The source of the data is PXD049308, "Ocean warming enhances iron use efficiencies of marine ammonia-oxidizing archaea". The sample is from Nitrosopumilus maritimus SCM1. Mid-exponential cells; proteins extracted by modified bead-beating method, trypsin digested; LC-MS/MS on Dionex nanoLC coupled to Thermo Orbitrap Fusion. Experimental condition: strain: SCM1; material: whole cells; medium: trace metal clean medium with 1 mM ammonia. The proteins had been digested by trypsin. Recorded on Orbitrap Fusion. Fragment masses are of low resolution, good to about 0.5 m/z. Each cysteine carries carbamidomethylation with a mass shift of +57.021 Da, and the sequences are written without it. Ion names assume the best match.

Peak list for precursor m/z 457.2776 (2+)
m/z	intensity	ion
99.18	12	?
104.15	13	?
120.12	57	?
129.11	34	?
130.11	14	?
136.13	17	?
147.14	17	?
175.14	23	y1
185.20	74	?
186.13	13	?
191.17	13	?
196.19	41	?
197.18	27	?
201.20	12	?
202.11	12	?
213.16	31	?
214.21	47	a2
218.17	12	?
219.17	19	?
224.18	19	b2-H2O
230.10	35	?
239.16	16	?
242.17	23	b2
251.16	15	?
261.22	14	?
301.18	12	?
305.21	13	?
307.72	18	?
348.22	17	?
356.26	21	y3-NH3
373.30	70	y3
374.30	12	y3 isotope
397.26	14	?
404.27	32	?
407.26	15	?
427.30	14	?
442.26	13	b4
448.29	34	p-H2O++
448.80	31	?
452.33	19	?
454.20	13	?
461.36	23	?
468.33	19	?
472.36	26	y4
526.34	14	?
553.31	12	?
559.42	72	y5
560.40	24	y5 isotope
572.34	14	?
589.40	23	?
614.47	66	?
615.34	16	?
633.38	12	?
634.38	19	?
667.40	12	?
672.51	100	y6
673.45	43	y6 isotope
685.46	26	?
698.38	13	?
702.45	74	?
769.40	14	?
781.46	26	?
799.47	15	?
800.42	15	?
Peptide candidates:
- QILSVPTR 99%
PTMs: none; Molecular formula: C40H72N12O12; Calculated mass: 912.5393 Da; Error: +1.5 ppm; Intensity explained: 32%; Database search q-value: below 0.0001; Organism: Nitrosopumilus maritimus